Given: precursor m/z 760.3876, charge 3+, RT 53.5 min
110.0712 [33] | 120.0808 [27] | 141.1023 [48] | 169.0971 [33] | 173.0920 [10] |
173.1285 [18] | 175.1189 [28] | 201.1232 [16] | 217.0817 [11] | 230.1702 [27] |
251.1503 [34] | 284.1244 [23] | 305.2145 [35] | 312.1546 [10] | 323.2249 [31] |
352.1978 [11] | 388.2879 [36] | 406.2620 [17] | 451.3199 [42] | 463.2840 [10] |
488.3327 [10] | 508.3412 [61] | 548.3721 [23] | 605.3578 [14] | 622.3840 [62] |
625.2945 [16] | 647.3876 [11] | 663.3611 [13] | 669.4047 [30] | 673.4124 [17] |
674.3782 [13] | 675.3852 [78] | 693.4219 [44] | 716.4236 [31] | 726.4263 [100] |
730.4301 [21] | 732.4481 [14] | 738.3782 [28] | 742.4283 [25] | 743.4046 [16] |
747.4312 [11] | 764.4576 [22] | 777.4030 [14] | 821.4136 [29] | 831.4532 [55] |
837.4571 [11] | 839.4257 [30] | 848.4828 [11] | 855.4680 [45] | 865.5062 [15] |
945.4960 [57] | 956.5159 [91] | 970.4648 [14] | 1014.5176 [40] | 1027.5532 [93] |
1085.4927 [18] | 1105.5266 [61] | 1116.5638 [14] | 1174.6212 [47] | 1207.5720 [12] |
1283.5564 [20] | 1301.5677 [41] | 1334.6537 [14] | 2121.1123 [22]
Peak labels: 451.3199: y1 +K[+304.2071] | 508.3412: y2 +G | 622.3840: y3 +N | 693.4219: y4 +A | 764.4576: y5 +A | 865.5062: y6 +T | 251.1503: b2 +LH | 352.1978: b3 +T | 625.2945: b6 +TGD | 738.3782: b7 +L | 839.4257: b8 +T | 970.4648: b9 +M | 1085.4927: b10 +D | 1301.5677: b12 +TD | 605.3578: y3-17 | 747.4312: y5-17 | 848.4828: y6-17 | 821.4136: b8-18 | 1283.5564: b12-18 | 110.0712: imm. H | 305.2145: intact tag
Proposed sequence: LHTTGDLTMDTDLTAANGK[+304.2071] - near certain
Modified residues: a TMTpro tag on K19
Error: -1.1 ppm
Bond coverage: 14 of 18
Precursor neutral mass: 2278.141 Da
Residues whose order the peaks leave open: L1-H2, T4-D6, T11-D12

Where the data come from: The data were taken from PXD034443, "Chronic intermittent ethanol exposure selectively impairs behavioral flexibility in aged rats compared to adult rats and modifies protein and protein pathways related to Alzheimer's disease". The origin of the sample is Rattus norvegicus. Recorded for this sample: material: hippocampus; time: young adult (8 weeks old at start); tmt mix: ethanol gavage and water gavage rats; fraction: 14. Enzymatic digestion was performed using trypsin. Instrument: Q Exactive HF.